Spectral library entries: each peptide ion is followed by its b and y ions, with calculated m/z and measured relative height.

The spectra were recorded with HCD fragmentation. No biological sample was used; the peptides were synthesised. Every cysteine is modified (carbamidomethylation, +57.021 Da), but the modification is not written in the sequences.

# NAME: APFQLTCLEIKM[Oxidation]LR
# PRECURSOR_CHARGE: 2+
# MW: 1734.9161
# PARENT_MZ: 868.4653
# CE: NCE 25
- [169.097,243] "b2"
- [175.119,174] "y1"
- [288.203,112] "y2"
- [316.166,147] "b3"
- [435.238,257] "y3"
- [444.224,566] "b4"
- [557.308,538] "b5"
- [563.333,350] "y4"
- [590.315,49] "y9++"
- [646.857,77] "y10++"
- [658.356,188] "b6"
- [676.417,331] "y5"
- [710.886,540] "y11++"
- [784.420,772] "y12++"
- [805.460,399] "y6"
- [818.387,96] "b7"
- [832.947,938] "y13++"
- [918.544,274] "y7"
- [931.471,146] "b8"
- [1060.513,218] "b9"
- [1078.575,515] "y8"
- [1173.597,185] "b10"
- [1179.622,1000] "y9"
- [1292.707,537] "y10"
- [1301.692,72] "b11"
- [1420.765,143] "y11"
- [1448.728,44] "b12"
- [1561.812,77] "b13"
- [1567.833,261] "y12"

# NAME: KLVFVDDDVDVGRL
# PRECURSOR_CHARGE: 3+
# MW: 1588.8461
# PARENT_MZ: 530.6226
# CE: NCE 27
- [132.102,9] "y1"
- [222.650,32] "y4++"
- [242.186,19] "b2"
- [280.164,32] "y5++"
- [288.203,8] "y2"
- [294.199,2] "b5++"
- [329.698,38] "y6++"
- [341.255,135] "b3"
- [345.224,415] "y3"
- [351.713,3] "b6++"
- [387.211,1] "y7++"
- [409.226,6] "b7++"
- [444.293,348] "y4"
- [466.740,25] "b8++"
- [488.323,91] "b4"
- [551.772,2] "y10++"
- [559.320,1000] "y5"
- [573.787,9] "b10++"
- [587.392,126] "b5"
- [625.307,3] "y11++"
- [658.388,69] "y6"
- [702.419,44] "b6"
- [729.883,8] "b13++"
- [773.415,23] "y7"
- [817.445,35] "b7"
- [888.442,11] "y8"
- [932.472,428] "b8"
- [1003.469,14] "y9"
- [1031.541,27] "b9"
- [1102.537,1] "y10"
- [1146.568,59] "b10"

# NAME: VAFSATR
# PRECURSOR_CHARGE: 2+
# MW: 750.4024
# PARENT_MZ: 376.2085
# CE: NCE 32
- [171.113,280] "b2"
- [175.119,166] "y1"
- [276.167,40] "y2"
- [291.156,24] "y5++"
- [318.181,5] "b3"
- [347.204,164] "y3"
- [434.236,602] "y4"
- [581.304,1000] "y5"
- [652.341,575] "y6"

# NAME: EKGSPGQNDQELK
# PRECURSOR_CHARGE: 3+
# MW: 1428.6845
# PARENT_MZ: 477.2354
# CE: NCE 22
- [147.113,232] "y1"
- [258.145,17] "b2"
- [259.153,17] "y4++"
- [260.197,132] "y2"
- [278.640,60] "b6++"
- [316.666,33] "y5++"
- [342.669,232] "b7++"
- [373.688,178] "y6++"
- [389.239,68] "y3"
- [399.691,61] "b8++"
- [402.198,125] "b4"
- [437.717,127] "y7++"
- [457.204,33] "b9++"
- [466.228,143] "y8++"
- [514.754,246] "y9++"
- [517.298,186] "y4"
- [521.233,31] "b10++"
- [556.273,176] "b6"
- [585.755,68] "b11++"
- [586.781,41] "y11++"
- [632.325,379] "y5"
- [642.297,119] "b12++"
- [684.331,124] "b7"
- [746.368,1000] "y6"
- [798.374,16] "b8"
- [874.427,54] "y7"
- [931.448,43] "y8"
- [1041.460,11] "b10"
- [1170.502,14] "b11"

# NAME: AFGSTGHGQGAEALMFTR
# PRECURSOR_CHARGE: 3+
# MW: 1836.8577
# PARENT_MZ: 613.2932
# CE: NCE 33
- [175.119,369] "y1"
- [219.113,384] "b2"
- [276.167,55] "y2"
- [423.235,470] "y3"
- [554.276,848] "y4"
- [659.322,383] "y12++"
- [667.360,482] "y5"
- [687.833,55] "y13++"
- [738.397,598] "y6"
- [781.856,207] "b16++"
- [781.873,207] "y15++"
- [810.383,1000] "y16++"
- [867.439,397] "y7"
- [883.918,95] "y17++"
- [938.476,142] "y8"
- [995.498,520] "y9"
- [1100.476,81] "b12"
- [1123.556,231] "y10"
- [1171.513,63] "b13"
- [1180.578,669] "y11"

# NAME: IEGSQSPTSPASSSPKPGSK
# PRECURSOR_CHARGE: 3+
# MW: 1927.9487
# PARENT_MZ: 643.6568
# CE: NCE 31
- [147.113,42] "y1"
- [243.134,501] "b2"
- [300.155,129] "b3"
- [307.187,17] "y6++"
- [387.187,55] "b4"
- [388.219,271] "y4"
- [437.735,35] "y9++"
- [515.246,50] "b5"
- [521.780,342] "y11++"
- [565.296,151] "y12++"
- [602.278,50] "b6"
- [613.367,167] "y6"
- [615.820,56] "y13++"
- [664.346,1000] "y14++"
- [700.399,84] "y7"
- [707.862,620] "y15++"
- [771.892,119] "y16++"
- [815.408,101] "y17++"
- [843.918,681] "y18++"
- [874.463,177] "y9"
- [908.440,139] "y19++"
- [945.500,79] "y10"
- [1042.553,337] "y11"
- [1129.585,94] "y12"
- [1230.632,29] "y13"
- [1327.685,151] "y14"
- [1414.717,31] "y15"

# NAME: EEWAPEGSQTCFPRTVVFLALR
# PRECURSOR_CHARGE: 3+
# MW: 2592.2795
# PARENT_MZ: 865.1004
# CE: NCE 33
- [175.119,91] "y1"
- [259.092,161] "b2"
- [445.172,110] "b3"
- [516.209,70] "b4"
- [586.369,25] "y10++"
- [659.903,21] "y11++"
- [790.443,35] "y13++"
- [854.472,30] "y14++"
- [897.988,24] "y15++"
- [926.499,255] "y16++"
- [991.020,99] "y17++"
- [1039.546,1000] "y18++"
- [1075.065,154] "y19++"
- [1168.104,51] "y20++"